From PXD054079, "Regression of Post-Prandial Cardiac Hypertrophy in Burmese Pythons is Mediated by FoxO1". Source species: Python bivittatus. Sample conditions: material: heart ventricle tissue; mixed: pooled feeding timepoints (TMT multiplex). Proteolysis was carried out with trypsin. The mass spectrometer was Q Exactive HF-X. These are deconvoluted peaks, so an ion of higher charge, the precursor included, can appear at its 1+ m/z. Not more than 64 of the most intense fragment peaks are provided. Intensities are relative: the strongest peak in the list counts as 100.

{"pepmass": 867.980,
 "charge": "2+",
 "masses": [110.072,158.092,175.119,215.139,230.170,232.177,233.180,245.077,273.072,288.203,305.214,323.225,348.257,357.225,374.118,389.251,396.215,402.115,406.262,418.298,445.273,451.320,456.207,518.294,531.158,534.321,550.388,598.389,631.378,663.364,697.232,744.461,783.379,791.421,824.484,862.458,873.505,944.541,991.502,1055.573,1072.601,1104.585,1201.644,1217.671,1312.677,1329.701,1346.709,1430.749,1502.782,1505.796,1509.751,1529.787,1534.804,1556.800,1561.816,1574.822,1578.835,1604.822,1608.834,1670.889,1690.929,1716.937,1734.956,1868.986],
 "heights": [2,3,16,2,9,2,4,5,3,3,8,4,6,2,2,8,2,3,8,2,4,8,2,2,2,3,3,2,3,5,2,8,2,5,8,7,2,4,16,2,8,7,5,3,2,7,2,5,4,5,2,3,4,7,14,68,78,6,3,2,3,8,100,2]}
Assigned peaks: {"175.119": "y1 +R", "288.203": "y2 +L", "389.251": "y3 +T", "518.294": "y4 +E", "631.378": "y5 +L", "744.461": "y6 +I", "873.505": "y7 +E", "944.541": "y8 +A", "1072.601": "y9 +Q", "1201.644": "y10 +E", "1329.701": "y11 +Q", "406.262": "b1 +[TMTpro]-T", "534.321": "b2 +Q", "663.364": "b3 +E", "791.421": "b4 +Q", "862.458": "b5 +A", "991.502": "b6 +E", "1104.585": "b7 +I", "1217.671": "b8 +L", "1346.709": "b9 +E", "158.092": "y1-NH3", "1055.573": "y9-NH3", "1312.677": "y11-NH3", "1734.956": "parent", "305.214": "intact tag"}
Candidate: [TMTpro]-TQEQAEILETLR 0.99
Mods: a TMTpro tag on the N-terminus
Elemental formula: C68[13C]7H128N18[15N]2O26
Calculated monoisotopic mass: 1733.9484 Da
Matched intensity: 44%
Protein match: Huntingtin-interacting protein 1 (HIP1, A0A9F5IUA7)
Taxon: Python bivittatus
Order taken from the database: none